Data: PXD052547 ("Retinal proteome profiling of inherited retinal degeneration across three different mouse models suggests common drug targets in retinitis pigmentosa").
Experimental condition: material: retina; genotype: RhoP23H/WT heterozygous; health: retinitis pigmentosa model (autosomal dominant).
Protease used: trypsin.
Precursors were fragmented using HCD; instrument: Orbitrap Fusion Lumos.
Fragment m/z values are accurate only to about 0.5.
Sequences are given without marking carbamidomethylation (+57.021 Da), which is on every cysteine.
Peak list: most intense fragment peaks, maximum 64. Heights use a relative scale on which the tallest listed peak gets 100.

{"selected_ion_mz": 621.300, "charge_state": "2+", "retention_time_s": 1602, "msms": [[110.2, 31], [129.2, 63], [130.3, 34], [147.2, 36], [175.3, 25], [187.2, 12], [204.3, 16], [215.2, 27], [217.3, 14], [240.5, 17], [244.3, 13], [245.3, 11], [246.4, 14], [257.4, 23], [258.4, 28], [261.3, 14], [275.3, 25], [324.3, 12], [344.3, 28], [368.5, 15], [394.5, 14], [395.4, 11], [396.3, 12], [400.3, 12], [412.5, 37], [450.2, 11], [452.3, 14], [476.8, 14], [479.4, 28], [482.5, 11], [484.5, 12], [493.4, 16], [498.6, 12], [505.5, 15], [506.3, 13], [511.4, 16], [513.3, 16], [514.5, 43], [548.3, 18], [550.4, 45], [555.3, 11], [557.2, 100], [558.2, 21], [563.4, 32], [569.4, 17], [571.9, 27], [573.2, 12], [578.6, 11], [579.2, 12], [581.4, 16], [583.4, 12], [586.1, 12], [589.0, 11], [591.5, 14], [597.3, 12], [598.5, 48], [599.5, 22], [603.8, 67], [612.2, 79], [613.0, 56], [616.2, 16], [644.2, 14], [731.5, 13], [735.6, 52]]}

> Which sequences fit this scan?
VDEYHSVHQK (near certain, 99%)

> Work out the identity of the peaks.
imm H 110.2, y1-H2O+ 129.2, y1+ 147.2, a2+ 187.2, b2+ 215.2, y2+ 275.3, b3+ 344.3, y6++ 368.5, y3+ 412.5, a4+ 479.4, y4-H2O+ 493.4, y4+ 511.4, y8++ 514.5, y9++ 571.9, y5+ 598.5, y5+ isotope 599.5, parent-H2O++ 612.2, b6+ 731.5, y6+ 735.6

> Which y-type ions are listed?
y1, y2, y3, y4, y5, y6, y8 and y9.

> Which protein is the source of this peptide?
BBSome complex member BBS2 (Bbs2, Q9CWF6), residues 600 to 609.

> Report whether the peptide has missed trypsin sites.
No missed sites.